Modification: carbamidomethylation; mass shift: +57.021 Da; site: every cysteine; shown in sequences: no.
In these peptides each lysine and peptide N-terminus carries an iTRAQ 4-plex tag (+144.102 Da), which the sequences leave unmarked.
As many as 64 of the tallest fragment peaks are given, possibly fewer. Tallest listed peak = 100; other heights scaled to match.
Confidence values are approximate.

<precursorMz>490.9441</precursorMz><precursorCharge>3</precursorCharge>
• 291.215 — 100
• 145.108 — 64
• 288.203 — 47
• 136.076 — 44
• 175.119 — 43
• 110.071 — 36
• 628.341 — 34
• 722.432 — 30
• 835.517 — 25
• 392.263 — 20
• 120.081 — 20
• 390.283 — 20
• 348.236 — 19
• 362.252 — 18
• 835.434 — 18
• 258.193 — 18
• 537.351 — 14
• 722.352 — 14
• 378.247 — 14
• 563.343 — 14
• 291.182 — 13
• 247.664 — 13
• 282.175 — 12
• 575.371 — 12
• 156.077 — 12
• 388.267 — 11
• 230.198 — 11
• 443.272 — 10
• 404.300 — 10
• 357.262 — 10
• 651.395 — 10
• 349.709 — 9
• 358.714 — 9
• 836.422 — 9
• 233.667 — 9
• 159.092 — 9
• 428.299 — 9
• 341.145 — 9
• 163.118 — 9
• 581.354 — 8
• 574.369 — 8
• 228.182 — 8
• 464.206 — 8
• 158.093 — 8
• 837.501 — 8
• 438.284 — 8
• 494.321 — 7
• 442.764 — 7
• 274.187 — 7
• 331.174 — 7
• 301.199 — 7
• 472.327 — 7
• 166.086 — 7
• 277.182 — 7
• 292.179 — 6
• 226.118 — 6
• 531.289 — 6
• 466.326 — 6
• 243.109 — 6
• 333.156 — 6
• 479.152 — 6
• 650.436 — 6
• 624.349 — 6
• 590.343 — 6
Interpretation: VLHSYVPQDIR (confidence 0.98)
Elemental formula: C64[13C]3H107N18[15N]O18
Calculated monoisotopic mass: 1469.8112 Da
Mass error: -0.5 ppm
Bonds covered: 7 of 10
Source protein: 5-cytosine rRNA methyltransferase NSUN4 (Nsun4, Q9CZ57)
Location: 213-223
Species: Mus musculus
Residues whose order the peaks leave open: V1-L2, Y5-V6, Q8-D9
Assignments:
• 291.215 — 100 [?]
• 145.108 — 64 [whole tag]
• 288.203 — 47 [y2]
• 136.076 — 44 [immonium Y]
• 175.119 — 43 [y1]
• 110.071 — 36 [immonium H]
• 628.341 — 34 [y5]
• 722.432 — 30 [?]
• 835.517 — 25 [?]
• 392.263 — 20 [?]
• 120.081 — 20 [?]
• 390.283 — 20 [?]
• 348.236 — 19 [?]
• 362.252 — 18 [?]
• 835.434 — 18 [?]
• 258.193 — 18 [?]
• 537.351 — 14 [?]
• 722.352 — 14 [?]
• 378.247 — 14 [?]
• 563.343 — 14 [b4-H2O]
• 291.182 — 13 [b4++]
• 247.664 — 13 [b3++]
• 282.175 — 12 [b4-H2O++]
• 575.371 — 12 [?]
• 156.077 — 12 [?]
• 388.267 — 11 [?]
• 230.198 — 11 [?]
• 443.272 — 10 [?]
• 404.300 — 10 [?]
• 357.262 — 10 [b2]
• 651.395 — 10 [?]
• 349.709 — 9 [?]
• 358.714 — 9 [?]
• 836.422 — 9 [?]
• 233.667 — 9 [?]
• 159.092 — 9 [?]
• 428.299 — 9 [?]
• 341.145 — 9 [internal-PQD]
• 163.118 — 9 [?]
• 581.354 — 8 [b4]
• 574.369 — 8 [?]
• 228.182 — 8 [?]
• 464.206 — 8 [?]
• 158.093 — 8 [y1-NH3]
• 837.501 — 8 [?]
• 438.284 — 8 [?]
• 494.321 — 7 [b3]
• 442.764 — 7 [?]
• 274.187 — 7 [?]
• 331.174 — 7 [?]
• 301.199 — 7 [?]
• 472.327 — 7 [?]
• 166.086 — 7 [?]
• 277.182 — 7 [?]
• 292.179 — 6 [?]
• 226.118 — 6 [?]
• 531.289 — 6 [y4]
• 466.326 — 6 [a3]
• 243.109 — 6 [?]
• 333.156 — 6 [?]
• 479.152 — 6 [?]
• 650.436 — 6 [?]
• 624.349 — 6 [?]
• 590.343 — 6 [?]

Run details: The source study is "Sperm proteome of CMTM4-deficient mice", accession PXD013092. The sample was prepared from Mus musculus. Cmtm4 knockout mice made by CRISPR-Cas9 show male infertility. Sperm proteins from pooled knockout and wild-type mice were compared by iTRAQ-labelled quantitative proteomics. Sample details: material: sperm; itraq mix: Cmtm4 knockout and wild type. The sample was digested using trypsin. Data were collected on Q Exactive.